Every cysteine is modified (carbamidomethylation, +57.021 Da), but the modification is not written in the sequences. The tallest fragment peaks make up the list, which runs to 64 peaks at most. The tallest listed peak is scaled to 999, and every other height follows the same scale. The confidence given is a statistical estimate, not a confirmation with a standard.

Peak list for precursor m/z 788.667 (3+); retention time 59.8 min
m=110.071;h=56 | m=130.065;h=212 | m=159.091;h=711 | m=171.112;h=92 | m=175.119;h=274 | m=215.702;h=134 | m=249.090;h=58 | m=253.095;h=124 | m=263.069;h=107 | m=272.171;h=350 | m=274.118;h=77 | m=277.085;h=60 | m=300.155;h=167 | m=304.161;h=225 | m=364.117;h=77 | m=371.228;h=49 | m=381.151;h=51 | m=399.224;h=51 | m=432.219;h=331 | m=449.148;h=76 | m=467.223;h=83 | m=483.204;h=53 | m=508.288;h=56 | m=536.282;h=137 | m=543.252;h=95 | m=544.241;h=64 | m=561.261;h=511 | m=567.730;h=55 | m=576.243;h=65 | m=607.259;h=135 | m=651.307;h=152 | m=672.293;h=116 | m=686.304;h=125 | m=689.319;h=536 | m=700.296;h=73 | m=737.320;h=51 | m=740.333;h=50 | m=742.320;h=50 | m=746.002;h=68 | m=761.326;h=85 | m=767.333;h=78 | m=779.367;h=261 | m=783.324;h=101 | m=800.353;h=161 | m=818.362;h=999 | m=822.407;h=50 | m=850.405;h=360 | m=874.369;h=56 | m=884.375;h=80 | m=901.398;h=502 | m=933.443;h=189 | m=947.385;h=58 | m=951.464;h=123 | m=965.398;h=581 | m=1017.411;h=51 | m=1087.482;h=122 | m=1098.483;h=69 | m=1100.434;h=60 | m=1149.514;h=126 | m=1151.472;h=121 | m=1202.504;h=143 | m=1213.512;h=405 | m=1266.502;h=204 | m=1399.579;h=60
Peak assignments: none
Potential peptides: none found

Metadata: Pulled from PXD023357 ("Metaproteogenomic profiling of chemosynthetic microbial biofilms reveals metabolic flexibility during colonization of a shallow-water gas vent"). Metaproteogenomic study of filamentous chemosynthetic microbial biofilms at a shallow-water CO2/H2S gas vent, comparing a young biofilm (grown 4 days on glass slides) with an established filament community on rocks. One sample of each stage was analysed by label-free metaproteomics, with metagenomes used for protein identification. Experimental condition: organism: microbial mat metagenome (Epsilon- and Gammaproteobacteria); material: filamentous microbial biofilm; setting: shallow-water marine gas vent, about 3 m depth; extract: total protein, Laemmli buffer and urea, in-gel trypsin digest; method: label-free nanoLC-MS/MS, C18, Q Exactive HF, data-dependent acquisition. The proteins were cleaved with trypsin.